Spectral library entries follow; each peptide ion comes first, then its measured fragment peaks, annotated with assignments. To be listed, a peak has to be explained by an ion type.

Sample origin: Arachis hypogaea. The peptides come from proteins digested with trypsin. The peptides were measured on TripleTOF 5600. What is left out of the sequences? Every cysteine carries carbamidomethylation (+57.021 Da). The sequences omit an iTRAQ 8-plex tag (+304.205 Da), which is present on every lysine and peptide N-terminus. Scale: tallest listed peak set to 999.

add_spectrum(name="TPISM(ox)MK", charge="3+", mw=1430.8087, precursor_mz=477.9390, MZ=[104.053, 305.208, 406.256, 451.314, 485.300, 503.305, 582.355, 616.396], relInt=[93, 190, 999, 998, 111, 87, 673, 381], label=["imm M", "cleaved tag", "b1", "y1", "b2-H2O", "b2", "y2", "b3"])
Confidence: 0.98

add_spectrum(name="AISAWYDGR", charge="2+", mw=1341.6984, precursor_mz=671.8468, MZ=[136.077, 159.091, 175.121, 215.112, 232.139, 376.252, 489.342, 854.377, 1342.705], relInt=[274, 165, 198, 151, 461, 277, 162, 131, 999], label=["imm Y", "imm W", "y1", "y2-NH3", "y2", "b1", "b2", "y7", "prec"])
Confidence: 0.99